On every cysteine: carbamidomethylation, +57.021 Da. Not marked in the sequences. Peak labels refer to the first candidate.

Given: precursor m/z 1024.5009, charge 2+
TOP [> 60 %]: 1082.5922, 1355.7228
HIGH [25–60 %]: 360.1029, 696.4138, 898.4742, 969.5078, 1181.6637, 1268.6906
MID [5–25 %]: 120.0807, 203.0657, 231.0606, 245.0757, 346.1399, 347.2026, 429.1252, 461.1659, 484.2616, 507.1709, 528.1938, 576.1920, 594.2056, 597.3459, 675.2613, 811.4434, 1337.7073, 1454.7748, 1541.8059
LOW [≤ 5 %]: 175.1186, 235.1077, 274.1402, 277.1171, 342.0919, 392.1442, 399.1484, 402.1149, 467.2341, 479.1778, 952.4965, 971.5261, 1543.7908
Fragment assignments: y13 (1355.7228) | y10 (1082.5922) | y9 (969.5078) | b3 (360.1029) | y12 (1268.6906) | y8 (898.4742) | y6 (696.4138) | y11 (1181.6637) | b2 (231.0606) | y4 (484.2616) | b5-H2O (576.1920) | b6-H2O (675.2613) | y5 (597.3459) | int(DE) (245.0757) | y7 (811.4434) | y13-H2O (1337.7073) | b5 (594.2056) | y3 (347.2026) | b4 (507.1709) | imm F (120.0807) | a2 (203.0657) | int(SVS) (274.1402) | y4-NH3 (467.2341) | int(DEF) (392.1442) | int(EF) (277.1171) | int(FS) (235.1077) | y1 (175.1186) | b3-H2O (342.0919) | a4 (479.1778)
Peptide candidates:
- DDEFSVSSVLASDVIHATR, probability 0.99
Chemical formula: C87H138N24O33
Theoretical neutral mass: 2046.9858 Da
Share of listed intensity explained: 88%
Backbone bonds with an ion: 16 of 18
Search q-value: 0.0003
Neutral mass: 2046.987 Da
Order taken from the database: A17-T18

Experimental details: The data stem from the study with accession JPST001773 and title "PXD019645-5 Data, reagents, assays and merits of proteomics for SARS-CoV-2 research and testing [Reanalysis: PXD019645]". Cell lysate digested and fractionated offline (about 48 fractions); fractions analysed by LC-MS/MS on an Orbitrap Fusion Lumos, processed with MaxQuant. Proteins were digested with trypsin. The instrument in this experiment was Orbitrap Fusion Lumos.